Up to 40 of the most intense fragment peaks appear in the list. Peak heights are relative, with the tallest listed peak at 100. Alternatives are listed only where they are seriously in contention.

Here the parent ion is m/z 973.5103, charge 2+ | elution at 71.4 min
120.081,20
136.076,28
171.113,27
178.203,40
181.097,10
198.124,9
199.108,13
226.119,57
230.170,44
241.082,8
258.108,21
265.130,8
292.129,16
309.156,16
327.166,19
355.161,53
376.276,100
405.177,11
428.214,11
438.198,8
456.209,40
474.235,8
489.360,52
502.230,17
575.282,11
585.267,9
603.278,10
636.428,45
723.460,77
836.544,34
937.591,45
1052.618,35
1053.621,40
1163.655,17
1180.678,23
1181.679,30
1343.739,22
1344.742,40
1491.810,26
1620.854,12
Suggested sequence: TPQEFYQDTLSFLK[TMT6plex] (very high, 99%)
Mods: a TMT 6/10/11-plex tag on K14
Mass error: +1.3 ppm
Explained intensity: 87%
Bond coverage: 12 of 13
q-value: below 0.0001
Organism: Mus musculus
Precursor neutral mass: 1945.006 Da
Residues the ladder does not order: T1-P2
What each peak is: 376.276 = y1, 723.460 = y4, 226.119 = internal PQ, 355.161 = internal PQE, 489.360 = y2, 636.428 = y3, 937.591 = y6, 230.170 = whole tag, 1053.621 = y7 iso1, 456.209 = b4, 1052.618 = y7, 836.544 = y5, 1181.679 = y8 iso1, 136.076 = imm(Y), 171.113 = a2, 1180.678 = y8, 1343.739 = y9, 258.108 = internal QE, 120.081 = imm(F), 327.166 = b3, 502.230 = internal PQEF, 1163.655 = y8-NH3, 309.156 = b3-H2O, 292.129 = internal YQ, 199.108 = b2, 405.177 = internal QEF, 428.214 = a4, 575.282 = a5, 181.097 = b2-H2O, 603.278 = b5, 198.124 = internal PQ-CO, 585.267 = b5-H2O, 438.198 = b4-H2O

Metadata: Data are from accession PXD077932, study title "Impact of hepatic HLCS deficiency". Biological source: Mus musculus. Recorded for this sample: run type: fraction series; material: liver; genotype: Hlcs floxed; time: 24 h fasted; tmt mix: eGFP-injected control and iCre-injected Hlcs liver knockout; fraction: 3. Enzymatic digestion was performed using trypsin. The peptide ions were fragmented by HCD; the mass spectrometer was Orbitrap Fusion Lumos.